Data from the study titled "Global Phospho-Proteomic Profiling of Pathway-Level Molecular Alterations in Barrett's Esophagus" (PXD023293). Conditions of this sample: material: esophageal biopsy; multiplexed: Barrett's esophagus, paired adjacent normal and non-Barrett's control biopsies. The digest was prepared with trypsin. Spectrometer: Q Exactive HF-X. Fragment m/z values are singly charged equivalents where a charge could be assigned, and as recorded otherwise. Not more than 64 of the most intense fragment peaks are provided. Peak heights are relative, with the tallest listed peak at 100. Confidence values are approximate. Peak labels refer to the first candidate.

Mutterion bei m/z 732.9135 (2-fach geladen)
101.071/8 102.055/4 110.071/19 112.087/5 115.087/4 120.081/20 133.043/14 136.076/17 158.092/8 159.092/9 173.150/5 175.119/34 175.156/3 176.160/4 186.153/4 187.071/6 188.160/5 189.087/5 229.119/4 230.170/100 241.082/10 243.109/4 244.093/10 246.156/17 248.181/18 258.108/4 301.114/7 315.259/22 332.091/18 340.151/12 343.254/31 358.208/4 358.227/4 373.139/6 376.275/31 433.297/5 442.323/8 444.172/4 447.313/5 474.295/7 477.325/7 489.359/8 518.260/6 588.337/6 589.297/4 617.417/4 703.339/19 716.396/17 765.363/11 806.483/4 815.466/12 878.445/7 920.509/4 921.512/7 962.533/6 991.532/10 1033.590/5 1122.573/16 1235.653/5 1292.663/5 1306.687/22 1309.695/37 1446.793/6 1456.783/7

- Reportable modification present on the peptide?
  Yes, this peptide carries a TMT 6/10/11-plex tag on the N-terminus.

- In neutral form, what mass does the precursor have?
  In daltons, 1463.812, from (m/z − 1.00728) × 2.

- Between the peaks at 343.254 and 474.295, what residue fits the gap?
  The spacing of 131.041 matches methionine (M), whose residue mass is 131.040.

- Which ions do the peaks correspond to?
  175.119 y1 +R, 991.532 y8, 1122.573 y9 +M, 343.254 b1 +[+229.1629]-I, 474.295 b2 +M, 588.337 b3 +N, 716.396 b4 +Q, 815.466 b5 +V, 962.533 b6 +F, 158.092 y1-NH3, 358.208 y3-NH3, 315.259 a1, 101.071 immonium Q, 112.087 immonium R-NH3, 120.081 immonium F, 230.170 intact tag

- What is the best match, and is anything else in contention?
  1) [+229.1629]-IMNQVFQSLR (prob. 99%)

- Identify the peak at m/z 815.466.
  What appears at m/z 815.466 is b5, namely the first 5 residues (IMNQV), charge 1+.